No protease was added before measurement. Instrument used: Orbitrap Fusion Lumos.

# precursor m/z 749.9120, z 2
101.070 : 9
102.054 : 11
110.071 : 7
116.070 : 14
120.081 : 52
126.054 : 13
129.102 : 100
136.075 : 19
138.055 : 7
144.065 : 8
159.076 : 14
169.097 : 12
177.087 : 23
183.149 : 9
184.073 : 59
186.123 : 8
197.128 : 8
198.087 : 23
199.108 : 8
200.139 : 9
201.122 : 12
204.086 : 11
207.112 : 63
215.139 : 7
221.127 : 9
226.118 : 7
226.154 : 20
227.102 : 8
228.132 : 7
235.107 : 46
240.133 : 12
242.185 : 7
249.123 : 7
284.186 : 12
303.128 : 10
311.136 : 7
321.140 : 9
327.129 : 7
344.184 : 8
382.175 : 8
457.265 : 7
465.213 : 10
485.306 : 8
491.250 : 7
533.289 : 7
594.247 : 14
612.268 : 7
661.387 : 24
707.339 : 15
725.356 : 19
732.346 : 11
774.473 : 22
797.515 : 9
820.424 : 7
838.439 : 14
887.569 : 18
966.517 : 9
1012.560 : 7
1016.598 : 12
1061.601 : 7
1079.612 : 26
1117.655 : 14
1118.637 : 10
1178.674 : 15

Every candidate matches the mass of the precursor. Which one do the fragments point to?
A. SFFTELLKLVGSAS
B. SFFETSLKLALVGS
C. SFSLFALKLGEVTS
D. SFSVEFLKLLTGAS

A fits best. A count of matched b and y ions gives 16 for A, 5 for B, 1 for C and 2 for D.

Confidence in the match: 99%
Marked peaks: a2 (207.112) | imm(F) (120.081) | b2 (235.107) | b9 (1079.612) | y7 (661.387) | y2 (177.087) | y8 (774.473) | b6 (725.356) | y9 (887.569) | b6-H2O (707.339) | b10 (1178.674) | y11 (1117.655) | y2-H2O (159.076) | b5-H2O (594.247) | b7 (838.439) | y10 (1016.598) | imm(E) (102.054) | b4-H2O (465.213) | y4-H2O (303.128) | int FT-CO (221.127) | b8 (966.517) | y4 (321.140) | int TEL (344.184) | b3 (382.175) | b9-H2O (1061.601) | b7-H2O (820.424) | y6 (533.289) | int FTEL (491.250) | int FT (249.123) | int LK (242.185) | b5 (612.268) | int TELL (457.265)